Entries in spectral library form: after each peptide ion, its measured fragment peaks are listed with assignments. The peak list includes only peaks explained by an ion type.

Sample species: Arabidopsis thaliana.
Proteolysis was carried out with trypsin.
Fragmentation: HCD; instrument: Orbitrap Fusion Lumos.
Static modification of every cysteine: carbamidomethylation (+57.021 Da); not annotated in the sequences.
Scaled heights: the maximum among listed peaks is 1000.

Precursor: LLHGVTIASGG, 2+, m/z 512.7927
805.492  550 b8;
734.456  410 b7;
716.444  473 b7-H2O;
621.371  613 b6;
603.360  424 b6-H2O;
520.324  423 b5;
364.234  246 b3;
273.120  240 y4-H2O;
220.092  921 y3;
199.180  228 a2;
133.060  1000 y2;
110.071  571 Imm-H
Match probability: 0.99

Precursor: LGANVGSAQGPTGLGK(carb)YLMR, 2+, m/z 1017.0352
1677.869  88 y16;
1578.807  750 y15;
1561.781  326 y15-NH3;
1521.784  210 y14;
1504.759  99 y14-NH3;
1434.753  290 y13;
1417.728  109 y13-NH3;
1363.716  437 y12;
1346.691  263 y12-NH3;
1235.659  1000 y11;
1218.634  302 y11-NH3;
1178.637  478 y10;
1161.611  134 y10-NH3;
980.537  210 y8;
963.506  56 y8-NH3;
923.513  79 y7;
810.432  342 y6;
793.406  89 y6-NH3;
781.390  70 b9-NH3;
753.407  59 y5;
670.352  63 b8;
653.331  82 b8-NH3;
652.345  71 b8-H2O;
582.304  273 y4;
495.258  90 b6-NH3;
455.263  206 b5;
438.236  136 b5-NH3;
427.268  198 a5;
419.245  143 y3;
356.194  334 b4;
342.178  200 internal GANV;
339.167  72 b4-NH3;
328.199  68 a4;
306.160  142 y2;
243.109  182 internal GAN;
242.151  123 b3;
214.119  100 internal NV;
186.124  100 internal NV-CO;
186.088  92 internal AN;
175.119  190 y1;
171.113  139 b2
Match probability: 0.90